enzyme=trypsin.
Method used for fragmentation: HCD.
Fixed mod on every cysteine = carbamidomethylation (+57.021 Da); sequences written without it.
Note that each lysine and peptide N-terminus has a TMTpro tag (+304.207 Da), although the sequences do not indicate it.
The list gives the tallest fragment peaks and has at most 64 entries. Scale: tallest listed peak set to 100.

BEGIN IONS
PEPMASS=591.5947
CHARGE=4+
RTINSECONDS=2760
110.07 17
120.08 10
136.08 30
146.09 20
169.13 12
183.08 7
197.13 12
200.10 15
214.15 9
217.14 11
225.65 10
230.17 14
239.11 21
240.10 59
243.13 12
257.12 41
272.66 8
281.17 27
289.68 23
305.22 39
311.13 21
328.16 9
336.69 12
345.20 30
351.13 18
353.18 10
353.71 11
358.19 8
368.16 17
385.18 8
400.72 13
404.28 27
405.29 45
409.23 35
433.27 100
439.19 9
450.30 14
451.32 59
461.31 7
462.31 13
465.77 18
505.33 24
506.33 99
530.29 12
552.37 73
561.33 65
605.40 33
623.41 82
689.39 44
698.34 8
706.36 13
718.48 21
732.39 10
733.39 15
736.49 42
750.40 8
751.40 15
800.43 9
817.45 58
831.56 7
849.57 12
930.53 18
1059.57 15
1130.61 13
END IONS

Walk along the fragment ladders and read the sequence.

The neutral mass calculated from the precursor m/z 591.5947 and charge 4+ is 2362.350 Da.

y ions, from the C-terminus, starting at water plus a proton (19.018):
y1 451.32: +432.30 = K(+304.21)
y2 552.37: +101.05 = T
y3 623.41: +71.04 = A
y4 736.49: +113.08 = L/I
y5 849.57: +113.08 = L/I
What remains between the final y ion and the whole peptide (MH+)? 1513.79 = an unresolved gap

b ions: N-terminus first, starting mass one proton (1.007):
b1 433.27: +432.26 = Q with the terminal +304.21
b2 561.33: +128.06 = Q
b3 689.39: +128.06 = Q
b4 817.45: +128.06 = Q
b5 930.53: +113.08 = L/I
b6 1059.57: +129.04 = E
b7 1130.61: +71.04 = A

b 1130.61 plus y 849.57 differs from the neutral mass plus two protons by 384.18 = an unresolved gap

So far the sequence reads QQQQLEA[384.18 Da]LLATK, with masses in place of the unread parts. Read L as L or I.

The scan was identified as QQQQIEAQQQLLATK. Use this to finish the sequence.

QQQ accounts for the 384.18 gap (calc. 384.176).
Whole peptide: calculated 2362.347 Da, measured 2362.350.

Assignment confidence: 0.99
What each peak is: int(AQ) = 200.10; int(IE) = 243.13; int(QQ) = 257.12; intact tag = 305.22; int(AQQ) = 328.16; int(QQQ) = 385.18; b(1) = 433.27; y(1) = 451.32; y(2) = 552.37; b(2) = 561.33; y(3)-H2O = 605.40; y(3) = 623.41; b(3) = 689.39; y(4)-H2O = 718.48; y(4) = 736.49; b(4)-NH3 = 800.43; b(4) = 817.45; y(5)-H2O = 831.56; y(5) = 849.57; b(5) = 930.53; b(6) = 1059.57; b(7) = 1130.61